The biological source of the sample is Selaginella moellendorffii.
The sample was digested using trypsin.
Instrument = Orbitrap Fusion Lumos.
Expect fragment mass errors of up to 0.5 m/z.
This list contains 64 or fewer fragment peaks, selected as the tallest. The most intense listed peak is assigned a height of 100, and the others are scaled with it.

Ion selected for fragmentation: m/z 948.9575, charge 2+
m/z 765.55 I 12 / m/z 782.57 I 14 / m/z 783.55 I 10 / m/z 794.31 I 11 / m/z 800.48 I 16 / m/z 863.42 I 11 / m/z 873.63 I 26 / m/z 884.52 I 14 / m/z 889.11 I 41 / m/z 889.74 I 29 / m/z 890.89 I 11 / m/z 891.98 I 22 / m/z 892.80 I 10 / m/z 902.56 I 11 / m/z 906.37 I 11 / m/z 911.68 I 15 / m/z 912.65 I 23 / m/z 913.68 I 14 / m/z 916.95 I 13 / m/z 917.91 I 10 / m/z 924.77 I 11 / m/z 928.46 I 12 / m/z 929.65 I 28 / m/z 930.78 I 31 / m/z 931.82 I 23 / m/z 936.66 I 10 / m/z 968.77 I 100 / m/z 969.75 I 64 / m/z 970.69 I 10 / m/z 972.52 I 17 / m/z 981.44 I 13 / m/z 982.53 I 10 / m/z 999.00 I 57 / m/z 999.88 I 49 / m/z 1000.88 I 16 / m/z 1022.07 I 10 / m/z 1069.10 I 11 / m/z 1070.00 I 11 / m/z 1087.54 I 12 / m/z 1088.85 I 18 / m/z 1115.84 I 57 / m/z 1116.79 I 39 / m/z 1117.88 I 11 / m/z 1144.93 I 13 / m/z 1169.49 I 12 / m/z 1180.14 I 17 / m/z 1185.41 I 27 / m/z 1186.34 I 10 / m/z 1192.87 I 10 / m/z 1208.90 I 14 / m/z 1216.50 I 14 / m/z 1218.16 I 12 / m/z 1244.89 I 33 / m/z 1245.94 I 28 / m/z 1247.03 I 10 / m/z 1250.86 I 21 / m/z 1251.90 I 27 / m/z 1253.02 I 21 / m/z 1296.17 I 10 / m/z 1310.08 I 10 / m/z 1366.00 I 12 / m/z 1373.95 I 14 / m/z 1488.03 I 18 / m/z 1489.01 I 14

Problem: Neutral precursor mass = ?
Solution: In daltons, 1895.900, from (m/z − 1.00728) × 2.

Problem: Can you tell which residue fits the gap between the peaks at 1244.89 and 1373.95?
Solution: The spacing comes out at 129.06. That corresponds to glutamate (E), residue mass 129.04.

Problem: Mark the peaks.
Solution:
mz,ion
765.55,b6-NH3
782.57,b6
794.31,y13 2+
911.68,b7-H2O
929.65,b7
968.77,y8
969.75,y8 13C
1115.84,y9
1116.79,y9 13C
1244.89,y10
1245.94,y10 13C
1373.95,y11
1488.03,y12
1489.01,y12 13C

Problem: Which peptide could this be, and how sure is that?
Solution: YFVNEEFPADYYIVK, probability 99%